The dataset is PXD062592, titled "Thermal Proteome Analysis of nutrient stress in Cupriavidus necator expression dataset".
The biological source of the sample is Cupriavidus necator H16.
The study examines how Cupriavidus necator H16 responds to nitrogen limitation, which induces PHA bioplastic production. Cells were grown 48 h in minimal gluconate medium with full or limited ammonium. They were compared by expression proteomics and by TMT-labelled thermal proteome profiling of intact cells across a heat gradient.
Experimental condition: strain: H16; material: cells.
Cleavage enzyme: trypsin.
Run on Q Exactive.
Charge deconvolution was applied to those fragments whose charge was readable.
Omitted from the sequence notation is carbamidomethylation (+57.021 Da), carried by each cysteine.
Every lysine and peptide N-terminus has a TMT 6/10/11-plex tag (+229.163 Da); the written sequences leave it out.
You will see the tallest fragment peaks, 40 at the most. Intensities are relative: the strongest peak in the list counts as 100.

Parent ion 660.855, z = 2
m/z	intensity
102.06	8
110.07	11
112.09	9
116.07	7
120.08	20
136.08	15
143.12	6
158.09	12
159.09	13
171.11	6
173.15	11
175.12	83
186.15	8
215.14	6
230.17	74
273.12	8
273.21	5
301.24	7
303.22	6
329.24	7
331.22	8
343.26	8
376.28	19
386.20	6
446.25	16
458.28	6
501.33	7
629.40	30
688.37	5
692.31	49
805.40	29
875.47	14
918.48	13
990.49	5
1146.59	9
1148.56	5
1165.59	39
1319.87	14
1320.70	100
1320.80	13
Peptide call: TDMDIILDR - 99%
PTMs: only the fixed ones
Chemical formula: C53[13C]4H98N13[15N]O19S
Monoisotopic mass: 1319.6958 Da
Matched intensity: 65%
Cleavages seen: 6 of 8
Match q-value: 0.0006
From protein: ABC-type transporter, periplasmic component: NitT family (H16_A0359, Q0KER1)
Termini: one end was not made by the enzyme
Order not shown by the fragments: M3-D4, L7-D8
Assignments:
  1320.70 p
  175.12 y1
  230.17 cleaved tag
  692.31 b4
  629.40 y5
  805.40 b5
  446.25 b2
  875.47 y7
  918.48 b6
  158.09 y1-NH3
  112.09 imm R-NH3
  1146.59 b8
  273.12 y2-NH3
  331.22 b1
  386.20 y3-NH3
  303.22 a1
  990.49 y8